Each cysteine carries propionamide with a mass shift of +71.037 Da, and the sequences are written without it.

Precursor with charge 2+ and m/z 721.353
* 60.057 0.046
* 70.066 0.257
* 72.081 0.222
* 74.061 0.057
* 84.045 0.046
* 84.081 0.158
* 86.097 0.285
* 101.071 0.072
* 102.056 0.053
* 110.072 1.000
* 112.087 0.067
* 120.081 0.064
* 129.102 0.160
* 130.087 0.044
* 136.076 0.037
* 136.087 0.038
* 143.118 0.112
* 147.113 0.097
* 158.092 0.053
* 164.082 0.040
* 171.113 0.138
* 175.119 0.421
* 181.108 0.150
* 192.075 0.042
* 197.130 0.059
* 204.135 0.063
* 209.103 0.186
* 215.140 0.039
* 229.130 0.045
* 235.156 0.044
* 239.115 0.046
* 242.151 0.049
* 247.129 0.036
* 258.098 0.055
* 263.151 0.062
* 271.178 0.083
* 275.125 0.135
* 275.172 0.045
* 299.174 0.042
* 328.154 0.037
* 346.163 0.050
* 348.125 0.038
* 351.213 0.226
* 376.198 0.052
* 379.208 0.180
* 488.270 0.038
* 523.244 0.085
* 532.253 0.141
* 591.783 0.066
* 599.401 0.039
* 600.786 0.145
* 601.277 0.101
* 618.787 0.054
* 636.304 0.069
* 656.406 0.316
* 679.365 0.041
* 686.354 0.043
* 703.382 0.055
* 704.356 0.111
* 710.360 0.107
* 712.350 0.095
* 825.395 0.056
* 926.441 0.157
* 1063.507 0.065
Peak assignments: 175.119: y1 +R; 710.360: y5; 825.395: y6 +D; 926.441: y7 +T; 1063.507: y8 +H; 532.253: y8^2+; 600.786: y9^2+ +H; 636.304: y10^2+ +A; 171.113: b2 +AV; 242.151: b3 +A; 379.208: b4 +H; 158.092: y1-17; 271.178: y2-17; 523.244: y8-18^2+; 591.783: y9-18^2+; 143.118: a2; 351.213: a4; 712.350: prec-18^2+; 181.108: int AH-28; 209.103: int AH; 239.115: int HT; 247.129: int HH-28; 275.125: int HH; 346.163: int AHH; 72.081: immonium V; 74.061: immonium T; 86.097: immonium L/I; 110.072: immonium H; 112.087: immonium R-17; 120.081: immonium F
Interpretation: AVAHHTDCTFIR (0.99)
Modified residues: only the fixed ones
Chemical formula: C62H96N20O18S
Calculated mass: 1440.6932 Da
Intensity explained: 65%
Cleavages seen: 7 of 11
Protein: 26S proteasome regulatory subunit 8 (PSMC5, P62195)
Location: 202-213
Protein's organism: Homo sapiens
Residues whose order the peaks leave open: A1-V2, C8-I11

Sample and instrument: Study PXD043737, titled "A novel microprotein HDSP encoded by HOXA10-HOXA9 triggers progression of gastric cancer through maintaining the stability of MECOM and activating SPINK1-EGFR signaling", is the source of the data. Sample source (organism): Homo sapiens. Cleaved with trypsin. The peptide ions were fragmented by HCD; the mass spectrometer was Q Exactive HF.